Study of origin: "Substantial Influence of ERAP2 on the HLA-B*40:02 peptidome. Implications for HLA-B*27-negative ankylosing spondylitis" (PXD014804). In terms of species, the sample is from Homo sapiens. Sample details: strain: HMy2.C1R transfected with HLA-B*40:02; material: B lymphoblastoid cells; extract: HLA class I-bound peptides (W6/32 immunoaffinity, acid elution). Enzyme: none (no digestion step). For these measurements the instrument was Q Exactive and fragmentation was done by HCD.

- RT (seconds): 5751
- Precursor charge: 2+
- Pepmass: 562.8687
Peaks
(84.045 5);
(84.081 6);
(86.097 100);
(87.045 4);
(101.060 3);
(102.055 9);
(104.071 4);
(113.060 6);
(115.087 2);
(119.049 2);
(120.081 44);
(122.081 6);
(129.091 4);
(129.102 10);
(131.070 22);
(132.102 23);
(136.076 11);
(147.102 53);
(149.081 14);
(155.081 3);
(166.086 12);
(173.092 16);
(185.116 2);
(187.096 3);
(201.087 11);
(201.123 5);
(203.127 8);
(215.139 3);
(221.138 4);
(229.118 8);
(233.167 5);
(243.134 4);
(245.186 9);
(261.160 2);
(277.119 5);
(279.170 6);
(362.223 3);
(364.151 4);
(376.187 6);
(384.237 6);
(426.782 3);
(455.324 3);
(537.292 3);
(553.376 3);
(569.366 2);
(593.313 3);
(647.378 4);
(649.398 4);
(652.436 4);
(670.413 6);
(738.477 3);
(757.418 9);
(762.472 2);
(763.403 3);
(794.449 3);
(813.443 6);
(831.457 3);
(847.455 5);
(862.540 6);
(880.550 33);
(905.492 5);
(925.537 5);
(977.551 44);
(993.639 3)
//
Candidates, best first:
  VEVKLTPLIL (99%)
Mods: none | Theoretical neutral mass: 1123.7216 Da | Share of listed intensity explained: 36% | Bond coverage: 6 of 9 | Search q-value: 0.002 | Protein: Delta(14)-sterol reductase LBR (LBR, Q14739) | Species: Homo sapiens | Observed mass: 1123.723 Da | Residues the ladder does not order: V1-E2, V3-L5
Marked peaks: 132.102 y1; 245.186 y2; 455.324 y4; 229.118 b2; 569.366 b5; 670.413 b6; 384.237 b7++; 880.550 b8; 993.639 b9; 862.540 b8-H2O; 201.123 a2; 84.045 Imm-E-H2O; 84.081 Imm-K-NH3; 86.097 Imm-L/I; 102.055 Imm-E